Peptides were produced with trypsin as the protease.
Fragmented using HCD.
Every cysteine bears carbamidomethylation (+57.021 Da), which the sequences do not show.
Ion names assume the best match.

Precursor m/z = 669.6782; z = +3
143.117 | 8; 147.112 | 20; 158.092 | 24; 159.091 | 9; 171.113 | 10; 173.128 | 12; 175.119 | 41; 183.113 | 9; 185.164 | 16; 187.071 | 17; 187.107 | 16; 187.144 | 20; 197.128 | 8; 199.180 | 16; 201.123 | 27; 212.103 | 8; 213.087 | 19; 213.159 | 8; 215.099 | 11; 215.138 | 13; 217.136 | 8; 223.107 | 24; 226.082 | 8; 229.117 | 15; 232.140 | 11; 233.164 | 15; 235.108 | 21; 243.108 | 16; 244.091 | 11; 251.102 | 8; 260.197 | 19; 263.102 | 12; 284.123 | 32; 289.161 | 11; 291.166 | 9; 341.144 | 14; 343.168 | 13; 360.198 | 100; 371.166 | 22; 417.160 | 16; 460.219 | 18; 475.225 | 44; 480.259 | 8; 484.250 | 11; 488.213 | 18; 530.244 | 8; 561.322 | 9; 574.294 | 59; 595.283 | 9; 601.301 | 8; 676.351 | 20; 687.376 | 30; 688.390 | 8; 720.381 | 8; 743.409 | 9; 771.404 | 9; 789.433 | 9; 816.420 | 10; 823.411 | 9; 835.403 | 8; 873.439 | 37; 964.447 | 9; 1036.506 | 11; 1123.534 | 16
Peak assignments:
  360.198 y3
  574.294 y5
  475.225 y4
  175.119 y1
  873.439 y8
  284.123 internal-PDA
  687.376 y6
  158.092 y1-NH3
  488.213 internal-PDAGF
  1123.534 y10
  341.144 internal-PDAG
  343.168 y3-NH3
  232.140 y2
  1036.506 y9
  244.091 internal-DAG
  816.420 y7
  171.113 b2
  771.404 b8
  743.409 a8
  143.117 a2
  601.301 internal-PDAGFI
Assignment: LGLPDAGFISYGEIVDQGR (confidence 99%)
Calculated mass: 2006.0109 Da
Share of listed intensity explained: 48%
Bonds covered: 12 of 18
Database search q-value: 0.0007
Residues the ladder does not order: L1-G2, L3-F8